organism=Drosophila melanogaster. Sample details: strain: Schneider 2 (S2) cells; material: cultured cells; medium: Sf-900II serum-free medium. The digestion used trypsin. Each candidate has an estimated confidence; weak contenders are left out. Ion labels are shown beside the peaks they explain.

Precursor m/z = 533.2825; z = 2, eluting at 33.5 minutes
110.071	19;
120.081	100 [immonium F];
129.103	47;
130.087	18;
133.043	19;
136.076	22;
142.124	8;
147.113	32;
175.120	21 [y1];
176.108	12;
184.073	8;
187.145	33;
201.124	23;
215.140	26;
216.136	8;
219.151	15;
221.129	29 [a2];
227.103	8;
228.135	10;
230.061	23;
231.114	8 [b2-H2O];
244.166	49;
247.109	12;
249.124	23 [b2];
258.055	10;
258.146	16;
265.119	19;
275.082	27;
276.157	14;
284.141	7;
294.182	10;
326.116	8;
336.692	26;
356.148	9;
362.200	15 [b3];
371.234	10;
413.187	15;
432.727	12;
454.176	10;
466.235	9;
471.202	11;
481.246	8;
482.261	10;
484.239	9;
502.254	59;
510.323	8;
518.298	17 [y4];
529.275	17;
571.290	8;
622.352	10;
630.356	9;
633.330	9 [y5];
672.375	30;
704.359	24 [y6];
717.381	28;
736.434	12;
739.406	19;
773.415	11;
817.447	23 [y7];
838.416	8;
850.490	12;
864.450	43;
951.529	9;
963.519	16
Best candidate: FTIADTLER
Estimated confidence: very high, 99%
PTMs: none
Theoretical neutral mass: 1064.5502 Da
Bond coverage: 5 of 8
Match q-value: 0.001
Taxon: Drosophila melanogaster
Measured neutral mass: 1064.550 Da
Order taken from the database: F1-T2, T6-E8